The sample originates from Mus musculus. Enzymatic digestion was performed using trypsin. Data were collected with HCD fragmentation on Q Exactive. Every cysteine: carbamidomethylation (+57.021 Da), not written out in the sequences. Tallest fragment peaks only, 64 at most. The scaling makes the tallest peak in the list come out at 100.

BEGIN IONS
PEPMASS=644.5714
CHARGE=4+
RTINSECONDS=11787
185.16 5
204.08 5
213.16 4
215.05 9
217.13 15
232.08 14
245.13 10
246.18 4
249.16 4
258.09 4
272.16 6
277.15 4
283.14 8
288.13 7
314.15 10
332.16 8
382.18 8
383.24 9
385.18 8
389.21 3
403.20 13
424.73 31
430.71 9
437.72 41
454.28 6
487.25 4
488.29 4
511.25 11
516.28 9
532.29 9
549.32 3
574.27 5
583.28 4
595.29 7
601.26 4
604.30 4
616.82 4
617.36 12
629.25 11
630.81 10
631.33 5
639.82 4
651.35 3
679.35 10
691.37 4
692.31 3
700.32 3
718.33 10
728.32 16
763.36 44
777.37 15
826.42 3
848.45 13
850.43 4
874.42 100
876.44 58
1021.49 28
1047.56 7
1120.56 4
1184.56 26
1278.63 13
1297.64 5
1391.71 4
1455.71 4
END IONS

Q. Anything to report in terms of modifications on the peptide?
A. None to report.

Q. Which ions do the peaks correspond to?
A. 874.42 y7, 876.44 b7, 763.36 b6, 437.72 y7²⁺, 1021.49 y8, 1184.56 y9, 728.32 internal-PCYAHV, 217.13 internal-PF-CO, 777.37 y6, 232.08 b2, 848.45 a7, 1278.63 b11, 403.20 internal-PFSA, 629.25 internal-PCYAH, 511.25 y8²⁺, 679.35 internal-PFSAIY, 245.13 internal-PF, 314.15 internal-PFS-H2O, 630.81 b11-H2O²⁺, 516.28 internal-PFSAI, 532.29 internal-FLRD, 383.24 y3, 382.18 b6²⁺, 332.16 internal-PFS, 595.29 b10-H2O²⁺, 454.28 y4, 272.16 internal-SAI, 204.08 a2, 1297.64 y10, 1120.56 b9, 487.25 b8²⁺, 639.82 b11²⁺, 258.09 internal-PC, 604.30 b10²⁺, 249.16 internal-IY-CO, 246.18 y2, 1455.71 y12, 277.15 internal-IY, 1391.71 b12

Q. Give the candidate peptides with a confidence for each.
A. ACFLRDIPFSAIYFPCYAHVK (confidence 0.99)

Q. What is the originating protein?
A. Electrogenic aspartate/glutamate antiporter SLC25A13, mitochondrial (Slc25a13, Q9QXX4), residues 489 to 509.

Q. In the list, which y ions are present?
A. y2, y3, y4, y6, y7, y8, y9, y10 and y12.

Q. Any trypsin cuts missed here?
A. The sequence shows 1: after R5.